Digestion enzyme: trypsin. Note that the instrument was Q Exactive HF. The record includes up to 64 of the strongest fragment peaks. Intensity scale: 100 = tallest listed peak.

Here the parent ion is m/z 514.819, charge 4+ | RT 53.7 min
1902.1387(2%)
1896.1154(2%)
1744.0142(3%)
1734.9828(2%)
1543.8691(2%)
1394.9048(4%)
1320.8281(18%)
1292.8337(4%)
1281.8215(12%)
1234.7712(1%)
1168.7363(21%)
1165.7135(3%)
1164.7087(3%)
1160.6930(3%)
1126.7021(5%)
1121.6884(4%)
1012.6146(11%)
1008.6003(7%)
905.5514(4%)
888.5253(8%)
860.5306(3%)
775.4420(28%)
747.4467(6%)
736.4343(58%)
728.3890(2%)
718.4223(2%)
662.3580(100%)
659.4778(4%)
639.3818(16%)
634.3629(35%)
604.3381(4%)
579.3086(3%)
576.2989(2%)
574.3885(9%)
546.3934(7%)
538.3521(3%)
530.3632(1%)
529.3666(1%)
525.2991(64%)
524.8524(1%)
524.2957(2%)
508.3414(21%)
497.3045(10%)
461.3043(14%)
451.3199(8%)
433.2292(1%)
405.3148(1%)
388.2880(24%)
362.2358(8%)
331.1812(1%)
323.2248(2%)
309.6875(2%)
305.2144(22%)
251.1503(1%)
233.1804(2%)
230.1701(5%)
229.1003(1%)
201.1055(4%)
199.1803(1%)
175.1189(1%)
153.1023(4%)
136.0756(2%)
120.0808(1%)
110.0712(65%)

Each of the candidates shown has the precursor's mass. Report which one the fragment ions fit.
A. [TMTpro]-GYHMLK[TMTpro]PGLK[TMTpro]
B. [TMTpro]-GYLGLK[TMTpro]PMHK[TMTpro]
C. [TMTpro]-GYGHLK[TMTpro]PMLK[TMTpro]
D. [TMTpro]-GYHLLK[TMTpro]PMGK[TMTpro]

(D)

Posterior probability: 99%
Peak assignments: 110.0712 = imm(H) | 136.0756 = imm(Y) | 201.1055 = internal-PM-28 | 229.1003 = internal-PM | 251.1503 = internal-HL | 305.2144 = tag ion | 362.2358 = b1 | 451.3199 = y1 | 497.3045 = a2 | 508.3414 = y2 | 525.2991 = b2 | 530.3632 = internal-K[TMTpro]P | 546.3934 = internal-LK[TMTpro] | 634.3629 = a3 | 639.3818 = y3 | 659.4778 = internal-LLK[TMTpro] | 662.3580 = b3 | 718.4223 = y4-18 | 736.4343 = y4 | 747.4467 = a4 | 775.4420 = b4 | 860.5306 = a5 | 888.5253 = b5 | 1168.7363 = y5 | 1281.8215 = y6 | 1292.8337 = a6 | 1320.8281 = b6 | 1394.9048 = y7